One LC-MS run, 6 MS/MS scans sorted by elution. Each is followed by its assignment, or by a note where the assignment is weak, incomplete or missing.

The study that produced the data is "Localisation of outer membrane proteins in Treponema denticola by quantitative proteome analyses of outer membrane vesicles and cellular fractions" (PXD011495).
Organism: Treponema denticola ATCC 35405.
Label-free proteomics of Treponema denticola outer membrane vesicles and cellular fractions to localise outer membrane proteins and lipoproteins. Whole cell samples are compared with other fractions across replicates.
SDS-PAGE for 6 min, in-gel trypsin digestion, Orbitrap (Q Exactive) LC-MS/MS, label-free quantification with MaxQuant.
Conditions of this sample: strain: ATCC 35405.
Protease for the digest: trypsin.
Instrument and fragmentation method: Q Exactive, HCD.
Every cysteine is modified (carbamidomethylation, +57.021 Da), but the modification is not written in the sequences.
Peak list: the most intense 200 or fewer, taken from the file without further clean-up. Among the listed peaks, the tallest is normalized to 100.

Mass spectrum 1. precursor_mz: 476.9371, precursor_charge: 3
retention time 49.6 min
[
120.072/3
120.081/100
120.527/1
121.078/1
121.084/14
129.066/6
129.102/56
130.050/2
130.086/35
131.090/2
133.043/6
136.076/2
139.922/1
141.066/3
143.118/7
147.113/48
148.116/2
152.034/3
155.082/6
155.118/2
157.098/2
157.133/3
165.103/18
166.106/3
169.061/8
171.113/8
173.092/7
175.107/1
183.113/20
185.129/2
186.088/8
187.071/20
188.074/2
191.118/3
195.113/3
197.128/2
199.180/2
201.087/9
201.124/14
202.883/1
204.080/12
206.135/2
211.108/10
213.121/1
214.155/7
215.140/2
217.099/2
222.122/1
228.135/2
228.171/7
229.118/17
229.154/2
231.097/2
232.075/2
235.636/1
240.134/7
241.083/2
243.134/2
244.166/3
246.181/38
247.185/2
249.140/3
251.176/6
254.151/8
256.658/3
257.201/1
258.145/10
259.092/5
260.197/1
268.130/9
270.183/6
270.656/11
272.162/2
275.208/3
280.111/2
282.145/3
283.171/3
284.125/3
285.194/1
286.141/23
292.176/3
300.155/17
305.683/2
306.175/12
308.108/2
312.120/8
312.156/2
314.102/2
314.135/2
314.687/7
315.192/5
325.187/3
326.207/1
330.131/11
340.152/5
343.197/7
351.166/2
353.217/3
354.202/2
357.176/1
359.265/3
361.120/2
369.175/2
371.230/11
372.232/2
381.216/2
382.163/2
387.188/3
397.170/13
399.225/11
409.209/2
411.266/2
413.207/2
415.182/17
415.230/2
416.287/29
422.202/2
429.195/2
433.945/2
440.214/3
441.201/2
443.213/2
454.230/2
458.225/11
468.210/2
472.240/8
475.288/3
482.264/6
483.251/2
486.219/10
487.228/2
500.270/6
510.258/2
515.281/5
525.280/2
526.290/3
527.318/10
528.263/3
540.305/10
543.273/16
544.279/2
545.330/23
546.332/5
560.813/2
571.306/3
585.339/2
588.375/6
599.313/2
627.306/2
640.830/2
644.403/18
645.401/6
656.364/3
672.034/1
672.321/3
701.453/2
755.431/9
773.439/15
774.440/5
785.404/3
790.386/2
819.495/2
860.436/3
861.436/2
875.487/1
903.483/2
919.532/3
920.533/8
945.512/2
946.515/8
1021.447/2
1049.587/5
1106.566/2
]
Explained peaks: y_1+ +K 147.113, y_2+ +V 246.181, y_3+ +I 359.265, y_4+ +G 416.287, y_5+ +E 545.330, y_6+ +V 644.403, y_7+ +E 773.439, b_3+ +AKE[Methyl] 343.197, b_4+ +E 472.240, b_5+ +A 543.273, b_6+ +I 656.364, b_7+ +E 785.404, y_1-H2O+ 129.102, y_1-NH3+ 130.086, y_2-H2O+ 228.171, y_2-NH3+ 229.154, y_5-H2O+ 527.318, y_7-H2O+ 755.431, b_2-NH3+ 183.113, b_3-H2O+ 325.187, b_4-H2O+ 454.230, a_5+ 515.281, internal-VEG-H2O 268.130, internal-GIV 270.183, internal-EGI-H2O 282.145, internal-VEG 286.141, internal-EGI 300.155, internal-VEGI 399.225, internal-EVEG 415.182, internal-EAIE 443.213, y_1-NH3+ isotope 131.090, y_1+ isotope 148.116, y_2+ isotope 247.185, b_5+ isotope 544.279, y_5+ isotope 546.332, y_6+ isotope 645.401, y_7+ isotope 774.440
Best candidate: AKE[Methyl]EAIEVEGIVK (confidence 80%); or AK[Methyl]EEAIEVEGIVK (confidence 5%)
Localization is not certain.
Protein match: Translation initiation factor IF-1 (infA, P61696)
Residues: 2-14

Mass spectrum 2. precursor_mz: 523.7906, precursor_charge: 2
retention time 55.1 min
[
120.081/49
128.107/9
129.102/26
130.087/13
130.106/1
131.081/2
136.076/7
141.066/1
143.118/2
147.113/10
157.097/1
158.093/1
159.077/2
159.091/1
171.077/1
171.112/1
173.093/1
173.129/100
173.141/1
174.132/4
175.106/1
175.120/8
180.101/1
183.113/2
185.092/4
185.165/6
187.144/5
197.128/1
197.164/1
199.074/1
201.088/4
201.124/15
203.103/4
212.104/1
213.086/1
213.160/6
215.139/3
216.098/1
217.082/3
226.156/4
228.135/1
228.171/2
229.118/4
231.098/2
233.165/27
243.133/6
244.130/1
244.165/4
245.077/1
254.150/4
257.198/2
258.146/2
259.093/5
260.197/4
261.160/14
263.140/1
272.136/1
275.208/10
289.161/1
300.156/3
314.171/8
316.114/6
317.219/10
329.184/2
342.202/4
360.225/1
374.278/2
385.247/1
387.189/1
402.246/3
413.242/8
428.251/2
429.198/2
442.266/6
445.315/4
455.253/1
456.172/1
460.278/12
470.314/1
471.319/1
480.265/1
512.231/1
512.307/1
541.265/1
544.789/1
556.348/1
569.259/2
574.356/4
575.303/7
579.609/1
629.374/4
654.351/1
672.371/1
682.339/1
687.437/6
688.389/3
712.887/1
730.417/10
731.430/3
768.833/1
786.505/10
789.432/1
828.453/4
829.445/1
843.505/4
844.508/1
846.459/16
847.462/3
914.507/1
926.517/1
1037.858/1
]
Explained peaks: y_1+ +K 147.113, y_2+ +L 260.197, y_3+ +G 317.219, y_4+ +E[Methyl] 460.278, y_5+ +D 575.303, y_6+ +I 688.389, y_7+ +T 789.432, y_8+ +G 846.459, b_2+ +SI 201.124, b_3+ +G 258.146, y_1-H2O+ 129.102, y_1-NH3+ 130.087, y_4-H2O+ 442.266, y_8-H2O+ 828.453, b_2-H2O+ 183.113, a_2+ 173.129, internal-E[Methyl]GL 314.171, internal-DE[Methyl]G 316.114, internal-IGTI 385.247, internal-GTID 387.189, internal-IDE[Methyl]G 429.198, y_1-H2O+ isotope 130.106, a_2+ isotope 174.132, y_8+ isotope 847.462
Best candidate: SIGTIDE[Methyl]GLK (confidence 90%)
Share of listed intensity explained: 45%
Protein match: Flagellin (TDE_1477, Q73MN1)
Residues: 199-208

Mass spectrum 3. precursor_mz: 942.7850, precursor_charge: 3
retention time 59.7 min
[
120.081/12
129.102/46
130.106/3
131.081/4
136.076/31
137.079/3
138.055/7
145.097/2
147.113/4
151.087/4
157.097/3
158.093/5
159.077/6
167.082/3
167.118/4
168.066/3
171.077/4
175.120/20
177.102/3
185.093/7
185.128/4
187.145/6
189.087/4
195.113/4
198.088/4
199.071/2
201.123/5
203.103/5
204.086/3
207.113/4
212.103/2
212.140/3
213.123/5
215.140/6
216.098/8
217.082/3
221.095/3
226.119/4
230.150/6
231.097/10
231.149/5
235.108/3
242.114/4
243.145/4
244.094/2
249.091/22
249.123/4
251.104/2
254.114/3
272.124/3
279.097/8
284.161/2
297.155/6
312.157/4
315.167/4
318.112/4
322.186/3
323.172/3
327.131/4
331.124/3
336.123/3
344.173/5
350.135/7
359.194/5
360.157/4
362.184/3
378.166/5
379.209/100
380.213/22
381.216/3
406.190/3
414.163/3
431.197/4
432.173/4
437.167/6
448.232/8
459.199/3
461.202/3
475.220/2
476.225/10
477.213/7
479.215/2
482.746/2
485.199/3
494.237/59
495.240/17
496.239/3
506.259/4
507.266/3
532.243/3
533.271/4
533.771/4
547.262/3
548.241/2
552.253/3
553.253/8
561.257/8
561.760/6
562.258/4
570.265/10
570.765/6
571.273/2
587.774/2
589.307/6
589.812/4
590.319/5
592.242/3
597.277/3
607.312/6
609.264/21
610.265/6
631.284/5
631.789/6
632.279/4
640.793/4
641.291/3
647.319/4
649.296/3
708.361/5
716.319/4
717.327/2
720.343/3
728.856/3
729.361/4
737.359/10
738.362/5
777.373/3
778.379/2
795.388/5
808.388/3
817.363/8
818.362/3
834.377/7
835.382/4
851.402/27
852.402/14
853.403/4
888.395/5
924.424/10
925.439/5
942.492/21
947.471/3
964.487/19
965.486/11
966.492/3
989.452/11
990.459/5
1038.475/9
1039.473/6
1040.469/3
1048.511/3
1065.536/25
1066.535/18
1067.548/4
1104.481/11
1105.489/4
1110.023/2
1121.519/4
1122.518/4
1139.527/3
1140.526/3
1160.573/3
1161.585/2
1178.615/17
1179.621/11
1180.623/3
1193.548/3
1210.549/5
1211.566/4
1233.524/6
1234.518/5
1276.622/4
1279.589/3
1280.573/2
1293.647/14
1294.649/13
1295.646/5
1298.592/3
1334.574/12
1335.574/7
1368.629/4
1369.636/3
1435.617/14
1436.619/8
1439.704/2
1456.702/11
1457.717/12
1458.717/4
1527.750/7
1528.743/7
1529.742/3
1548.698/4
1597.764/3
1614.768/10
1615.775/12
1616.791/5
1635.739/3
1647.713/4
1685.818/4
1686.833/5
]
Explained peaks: y_1+ +R 175.120, y_2+ +F 322.186, y_3+ +G 379.209, y_4+ +N[Deamidated] 494.237, y_5+ +D 609.264, y_6+ +K 737.359, y_7+ +N 851.402, y_8+ +L 964.487, y_8++ 482.746, y_9+ +T 1065.536, y_9++ 533.271, y_10+ +L 1178.615, y_11+ +D 1293.647, y_11++ 647.319, y_12+ +Y 1456.702, y_12++ 728.856, y_13+ +A 1527.750, y_14+ +S 1614.768, y_15+ +A 1685.818, b_2+ +KT 230.150, b_3+ +E 359.194, b_4+ +F 506.259, b_5+ +T 607.312, b_6+ +T 708.361, b_7+ +S 795.388, b_8+ +E 924.424, b_9+ +N 1038.475, b_10+ +T 1139.527, b_10++ 570.265, b_11+ +A 1210.549, b_12++ +S 649.296, b_13+ +A 1368.629, y_1-NH3+ 158.093, y_3-NH3+ 362.184, y_4-H2O+ 476.225, y_4-NH3+ 477.213, y_5-NH3+ 592.242, y_7-NH3+ 834.377, y_9-NH3+ 1048.511, y_11-NH3+ 1276.622, y_14-NH3+ 1597.764, b_2-H2O+ 212.140, b_2-NH3+ 213.123, b_7-H2O+ 777.373, b_10-H2O+ 1121.519, b_10-H2O++ 561.257, b_11-NH3++ 597.277, b_12-H2O+ 1279.589, b_12-NH3+ 1280.573, b_12-NH3++ 640.793, internal-AS-CO 131.081, internal-AS 159.077, internal-TS-H2O 171.077, internal-TT-H2O 185.093, internal-LT-CO 187.145, internal-TS 189.087, internal-NT-H2O 198.088, internal-SE-H2O 199.071, internal-TT 203.103, internal-AY-CO 207.113, internal-LT 215.140, internal-NT 216.098, internal-SE 217.082, internal-TE 231.097, internal-AY 235.108, internal-NK 243.145, internal-EN 244.094, internal-FT 249.123, internal-YD-CO 251.104, internal-YD 279.097, internal-SEN 331.124, internal-AYD 350.135, internal-TEF-H2O 360.157, internal-TEF 378.166, internal-TSEN 432.173, internal-SAYD 437.167, internal-TEFT 479.215, Imm-F 120.081, Imm-Y 136.076, Imm-Y isotope 137.079, y_3+ isotope 380.213, y_3+ 2nd isotope 381.216, y_4+ isotope 495.240, y_4+ 2nd isotope 496.239, b_4+ isotope 507.266, y_9++ isotope 533.771, b_10-H2O++ isotope 561.760, b_10-H2O++ 2nd isotope 562.258, b_10++ isotope 570.765, y_5+ isotope 610.265, b_12-NH3++ isotope 641.291, y_12++ isotope 729.361, y_6+ isotope 738.362, b_7-H2O+ isotope 778.379, y_7-NH3+ isotope 835.382, y_7+ isotope 852.402, y_7+ 2nd isotope 853.403, y_8+ isotope 965.486, y_8+ 2nd isotope 966.492, b_9+ isotope 1039.473, b_9+ 2nd isotope 1040.469, y_9+ isotope 1066.535, y_9+ 2nd isotope 1067.548, b_10-H2O+ isotope 1122.518, b_10+ isotope 1140.526, y_10+ isotope 1179.621, y_10+ 2nd isotope 1180.623, y_11+ isotope 1294.649, y_11+ 2nd isotope 1295.646, b_13+ isotope 1369.636, y_12+ isotope 1457.717, y_12+ 2nd isotope 1458.717, y_13+ isotope 1528.743, y_13+ 2nd isotope 1529.742, y_14+ isotope 1615.775, y_14+ 2nd isotope 1616.791, y_15+ isotope 1686.833
Best candidate: KTEFTTSENTASAYDLTLNKDN[Deamidated]GFR selected as M+2 (confidence 90%)
Share of listed intensity explained: 69%
Protein match: DUF4198 domain-containing protein (TDE_2058, Q73L08)
Residues: 86-110

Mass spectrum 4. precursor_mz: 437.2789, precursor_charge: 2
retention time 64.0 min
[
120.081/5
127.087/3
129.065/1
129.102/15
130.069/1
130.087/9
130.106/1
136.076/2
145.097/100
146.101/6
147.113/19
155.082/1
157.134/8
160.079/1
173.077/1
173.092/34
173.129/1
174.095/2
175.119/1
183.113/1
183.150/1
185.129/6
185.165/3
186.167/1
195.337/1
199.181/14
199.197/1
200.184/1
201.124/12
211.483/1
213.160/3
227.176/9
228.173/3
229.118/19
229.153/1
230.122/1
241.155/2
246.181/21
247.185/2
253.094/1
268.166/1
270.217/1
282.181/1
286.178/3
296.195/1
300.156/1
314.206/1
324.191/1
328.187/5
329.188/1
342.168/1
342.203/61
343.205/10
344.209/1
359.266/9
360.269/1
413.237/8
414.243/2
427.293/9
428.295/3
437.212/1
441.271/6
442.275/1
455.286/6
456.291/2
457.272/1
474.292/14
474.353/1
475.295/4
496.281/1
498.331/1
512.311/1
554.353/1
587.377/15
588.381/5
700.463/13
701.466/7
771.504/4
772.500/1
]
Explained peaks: y_1+ +K 147.113, y_2+ +V 246.181, y_3+ +I 359.266, y_4+ +D 474.292, y_5+ +I 587.377, y_6+ +L 700.463, y_7+ +A 771.504, b_2+ +TA 173.092, b_3+ +L 286.178, y_1-H2O+ 129.102, y_1-NH3+ 130.087, y_2-H2O+ 228.173, y_2-NH3+ 229.153, b_2-H2O+ 155.082, b_3-H2O+ 268.166, b_5-H2O+ 496.281, a_2+ 145.097, internal-AL-CO 157.134, internal-AL 185.129, internal-IV-CO 185.165, internal-LI-CO 199.181, internal-ID-CO 201.124, internal-IV 213.160, internal-LI 227.176, internal-ID 229.118, internal-DIV 328.187, internal-LID 342.203, internal-ALID 413.237, internal-IDIV 441.271, internal-LIDI 455.286, y_1-H2O+ isotope 130.106, a_2+ isotope 146.101, b_2+ isotope 174.095, internal-IV-CO isotope 186.167, internal-LI-CO isotope 200.184, internal-ID isotope 230.122, y_2+ isotope 247.185, internal-DIV isotope 329.188, internal-LID isotope 343.205, internal-LID 2nd isotope 344.209, y_3+ isotope 360.269, internal-ALID isotope 414.243, internal-IDIV isotope 442.275, internal-LIDI isotope 456.291, y_4+ isotope 475.295, y_5+ isotope 588.381, y_6+ isotope 701.466
Best candidate: TALIDIVK selected as M+1 (confidence 99%)
Share of listed intensity explained: 91%
Protein match: Metallo-beta-lactamase family protein (TDE_1078, Q73NS4)
Residues: 46-53

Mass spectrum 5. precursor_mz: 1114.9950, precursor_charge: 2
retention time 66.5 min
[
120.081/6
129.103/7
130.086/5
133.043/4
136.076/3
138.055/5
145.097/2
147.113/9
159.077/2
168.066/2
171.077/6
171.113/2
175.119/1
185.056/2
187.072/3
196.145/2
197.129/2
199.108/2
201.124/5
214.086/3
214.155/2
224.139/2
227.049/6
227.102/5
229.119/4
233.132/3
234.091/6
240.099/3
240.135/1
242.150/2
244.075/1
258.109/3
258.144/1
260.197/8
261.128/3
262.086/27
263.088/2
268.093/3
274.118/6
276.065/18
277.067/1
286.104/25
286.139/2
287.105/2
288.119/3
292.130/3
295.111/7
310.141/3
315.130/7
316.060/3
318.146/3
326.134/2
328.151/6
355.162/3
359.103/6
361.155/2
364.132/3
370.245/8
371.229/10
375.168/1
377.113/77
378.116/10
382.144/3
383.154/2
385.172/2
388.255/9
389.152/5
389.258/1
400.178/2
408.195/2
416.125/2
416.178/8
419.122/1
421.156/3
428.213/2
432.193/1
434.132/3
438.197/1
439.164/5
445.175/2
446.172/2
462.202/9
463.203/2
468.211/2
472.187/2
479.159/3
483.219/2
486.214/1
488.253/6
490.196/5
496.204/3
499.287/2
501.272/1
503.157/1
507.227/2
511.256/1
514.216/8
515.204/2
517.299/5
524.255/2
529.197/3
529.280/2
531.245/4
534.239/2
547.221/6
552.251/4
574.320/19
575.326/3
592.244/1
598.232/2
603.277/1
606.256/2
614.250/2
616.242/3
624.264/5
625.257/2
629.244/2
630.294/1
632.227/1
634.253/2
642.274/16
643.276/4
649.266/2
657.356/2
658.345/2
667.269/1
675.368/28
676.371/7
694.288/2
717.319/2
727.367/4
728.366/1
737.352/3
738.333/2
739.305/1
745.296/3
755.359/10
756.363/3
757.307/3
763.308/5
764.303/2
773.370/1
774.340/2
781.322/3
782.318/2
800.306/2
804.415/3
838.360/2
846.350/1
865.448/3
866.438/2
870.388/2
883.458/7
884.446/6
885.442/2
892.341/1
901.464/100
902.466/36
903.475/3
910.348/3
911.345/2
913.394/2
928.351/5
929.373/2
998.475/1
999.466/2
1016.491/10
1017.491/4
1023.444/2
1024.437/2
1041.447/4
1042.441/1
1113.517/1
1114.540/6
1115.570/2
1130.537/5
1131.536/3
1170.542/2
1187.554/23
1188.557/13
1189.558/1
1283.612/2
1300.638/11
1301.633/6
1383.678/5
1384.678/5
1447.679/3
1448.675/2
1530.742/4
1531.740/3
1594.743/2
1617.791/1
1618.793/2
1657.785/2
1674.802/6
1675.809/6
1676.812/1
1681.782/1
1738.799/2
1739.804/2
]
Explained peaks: y_1+ +K 147.113, y_2+ +I 260.197, y_3+ +Q 388.255, y_4+ +E 517.299, y_5+ +G 574.320, y_6+ +T 675.368, y_7+ +E 804.415, y_8+ +P 901.464, y_9+ +D 1016.491, y_10+ +N 1130.537, y_11+ +G 1187.554, y_12+ +L 1300.638, y_13+ +M[Oxidation] 1447.679, y_14+ +F 1594.743, y_15+ +S 1681.782, y_16+ +G 1738.799, b_2+ +TC 262.086, b_3+ +D 377.113, b_4+ +I 490.196, b_5+ +G 547.221, b_6+ +S 634.253, b_7+ +F 781.322, b_8+ +M[Oxidation] 928.351, b_9+ +L 1041.447, y_1-H2O+ 129.103, y_1-NH3+ 130.086, y_3-H2O+ 370.245, y_3-NH3+ 371.229, y_4-H2O+ 499.287, y_6-H2O+ 657.356, y_6-NH3+ 658.345, y_8-H2O+ 883.458, y_9-H2O+ 998.475, y_9-NH3+ 999.466, y_12-NH3+ 1283.612, y_13-CH4SO+ 1383.678, y_14-CH4SO+ 1530.742, y_16-CH4SO+ 1674.802, b_2-H2O+ 244.075, b_3-H2O+ 359.103, b_4-H2O+ 472.187, b_6-H2O+ 616.242, b_7-H2O+ 763.308, b_8-H2O+ 910.348, a_2+ 234.091, a_4+ 462.202, a_6+ 606.256, internal-TG 159.077, internal-IG 171.113, internal-GE 187.072, internal-PE-CO 199.108, internal-DI-CO 201.124, internal-QI-CO 214.155, internal-PE 227.102, internal-DI 229.119, internal-M[Oxidation]L-CO 233.132, internal-EQ-H2O 240.099, internal-IGS-H2O 240.135, internal-QI 242.150, internal-EQ 258.109, internal-IGS 258.144, internal-M[Oxidation]L 261.128, internal-GSF-H2O 274.118, internal-CD 276.065, internal-DIG 286.139, internal-ETG 288.119, internal-GSF 292.130, internal-FM[Oxidation] 295.111, internal-PET-H2O 310.141, internal-GEQ 315.130, internal-M[Oxidation]LG 318.146, internal-PET 328.151, internal-SFM[Oxidation]-H2O 364.132, internal-SFM[Oxidation] 382.144, internal-PETG 385.172, internal-CDI 389.152, internal-FM[Oxidation]L 408.195, internal-TGEQ 416.178, internal-GEQI 428.213, internal-M[Oxidation]LGN 432.193, internal-GSFM[Oxidation] 439.164, internal-CDIG 446.172, internal-PETGE 514.216, internal-PETGEQ 642.274, Imm-F 120.081, Imm-C(cam) 133.043, b_2+ isotope 263.088, internal-CD isotope 277.067, b_3+ isotope 378.116, y_3+ isotope 389.258, a_4+ isotope 463.203, y_5+ isotope 575.326, internal-PETGEQ isotope 643.276, y_6+ isotope 676.371, b_7+ isotope 782.318, y_8+ isotope 902.466, y_8+ 2nd isotope 903.475, b_8-H2O+ isotope 911.345, y_9+ isotope 1017.491, y_10+ isotope 1131.536, y_11+ isotope 1188.557, y_11+ 2nd isotope 1189.558, y_12+ isotope 1301.633, y_13-CH4SO+ isotope 1384.678, y_13+ isotope 1448.675, y_14-CH4SO+ isotope 1531.740, y_16-CH4SO+ isotope 1675.809, y_16-CH4SO+ 2nd isotope 1676.812, y_16+ isotope 1739.804
Best candidate: TCDIGSFM[Oxidation]LGNDPETGEQIK selected as M+1 (confidence 99%)
Share of listed intensity explained: 76%
Protein match: Tryptophanase (tnaA, Q73R41)
Residues: 380-399

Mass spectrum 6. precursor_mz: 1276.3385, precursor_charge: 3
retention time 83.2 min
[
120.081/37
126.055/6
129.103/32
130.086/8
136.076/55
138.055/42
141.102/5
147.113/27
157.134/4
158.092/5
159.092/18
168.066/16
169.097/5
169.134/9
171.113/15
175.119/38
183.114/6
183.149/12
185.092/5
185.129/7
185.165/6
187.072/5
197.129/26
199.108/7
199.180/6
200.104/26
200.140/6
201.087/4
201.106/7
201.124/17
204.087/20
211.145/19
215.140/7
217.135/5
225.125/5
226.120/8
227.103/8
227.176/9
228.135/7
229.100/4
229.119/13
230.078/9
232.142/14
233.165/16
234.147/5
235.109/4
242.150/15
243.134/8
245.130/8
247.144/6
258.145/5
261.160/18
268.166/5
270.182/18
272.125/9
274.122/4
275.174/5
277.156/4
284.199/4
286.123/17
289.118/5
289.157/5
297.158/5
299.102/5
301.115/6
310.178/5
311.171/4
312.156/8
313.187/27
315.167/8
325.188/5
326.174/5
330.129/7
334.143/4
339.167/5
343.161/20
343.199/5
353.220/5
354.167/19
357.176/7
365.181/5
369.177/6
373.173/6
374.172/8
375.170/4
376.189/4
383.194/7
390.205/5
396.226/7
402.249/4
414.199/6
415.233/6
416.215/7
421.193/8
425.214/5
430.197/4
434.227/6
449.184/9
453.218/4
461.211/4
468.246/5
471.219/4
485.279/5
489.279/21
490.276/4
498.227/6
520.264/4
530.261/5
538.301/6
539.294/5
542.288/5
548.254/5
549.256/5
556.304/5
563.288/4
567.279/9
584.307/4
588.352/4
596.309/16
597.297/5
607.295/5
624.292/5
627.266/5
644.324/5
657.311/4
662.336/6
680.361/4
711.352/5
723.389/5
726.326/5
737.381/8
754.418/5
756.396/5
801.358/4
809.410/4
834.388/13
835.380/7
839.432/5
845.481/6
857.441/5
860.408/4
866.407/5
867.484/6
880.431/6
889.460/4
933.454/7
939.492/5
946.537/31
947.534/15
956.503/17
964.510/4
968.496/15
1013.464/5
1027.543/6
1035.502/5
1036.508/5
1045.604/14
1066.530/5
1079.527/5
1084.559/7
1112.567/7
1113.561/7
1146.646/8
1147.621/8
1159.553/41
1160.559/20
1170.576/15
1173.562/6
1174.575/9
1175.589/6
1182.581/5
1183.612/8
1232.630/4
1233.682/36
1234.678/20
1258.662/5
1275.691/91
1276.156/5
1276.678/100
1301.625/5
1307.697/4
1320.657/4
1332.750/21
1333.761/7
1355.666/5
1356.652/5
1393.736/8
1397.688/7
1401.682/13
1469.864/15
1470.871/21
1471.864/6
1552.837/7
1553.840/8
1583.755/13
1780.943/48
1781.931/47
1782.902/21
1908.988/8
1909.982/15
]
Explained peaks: y_1+ +R 175.119, y_2+ +G 232.142, y_4+ +AV 402.249, y_5+ +S 489.279, y_6+ +V 588.352, y_9+ +SGI 845.481, y_10+ +T 946.537, y_11+ +V 1045.604, y_12+ +T 1146.646, y_13+ +S 1233.682, y_14+ +V 1332.750, y_16+ +GY 1552.837, y_18+ +PM 1780.943, y_20+ +GA 1908.988, b_2+ +VA 171.113, b_3+ +V 270.182, b_8+ 756.396, b_9+ +T 857.441, b_10+ +V 956.503, b_11+ +Q 1084.559, b_14+ +VGD 1355.666, y_1-NH3+ 158.092, b_9-H2O+ 839.432, b_10-NH3+ 939.492, internal-GAP 226.120, internal-AVG 228.135, internal-AIG 242.150, internal-SGI 258.145, internal-VGD 272.125, internal-AVL 284.199, internal-PMG 286.123, internal-NTV-H2O 297.158, internal-AIGA 313.187, internal-NTV 315.167, internal-LGDS 373.173, internal-PMGY 449.184, internal-PMGYV 548.254, Imm-Y 136.076, internal-PMGYV isotope 549.256, y_10+ isotope 947.534, y_13+ isotope 1234.678, y_14+ isotope 1333.761, y_16+ isotope 1553.840, y_18+ isotope 1781.931, y_20+ isotope 1909.982
Best candidate: VAVLGDSNTVQVGDLTYAIGAPMGYVSTVTSGIVSAVGR selected as M+2 (confidence 90%)
Share of listed intensity explained: 30%
Protein match: Trypsin domain/PDZ domain protein (TDE_2300, Q73KB9)
Residues: 182-220